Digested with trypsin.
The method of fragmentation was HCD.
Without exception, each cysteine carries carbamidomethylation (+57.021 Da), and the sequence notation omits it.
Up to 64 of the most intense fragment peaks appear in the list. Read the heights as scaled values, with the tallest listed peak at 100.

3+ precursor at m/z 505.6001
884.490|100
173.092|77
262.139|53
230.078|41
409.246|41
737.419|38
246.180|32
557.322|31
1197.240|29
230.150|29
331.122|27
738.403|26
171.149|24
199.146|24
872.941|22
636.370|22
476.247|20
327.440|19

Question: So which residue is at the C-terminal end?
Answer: Lysine (K)

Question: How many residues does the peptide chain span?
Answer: Its length is 13 residues.

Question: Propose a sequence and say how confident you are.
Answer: ATNDTKFTNLYVK - almost certain

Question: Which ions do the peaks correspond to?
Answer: y2 246.180; y3 409.246; y5 636.370; y6 737.419; y7 884.490; y9^2 557.322; b2 173.092; internal ND 230.078; internal TK 230.150; internal TND 331.122

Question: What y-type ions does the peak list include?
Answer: y2, y3, y5, y6, y7 and y9.

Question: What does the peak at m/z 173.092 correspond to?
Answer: The signal at m/z 173.092 is annotated b2: the first 2 residues (AT), charge 1+.

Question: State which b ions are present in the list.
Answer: b2.

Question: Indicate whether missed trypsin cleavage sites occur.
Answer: 1 found, after K6.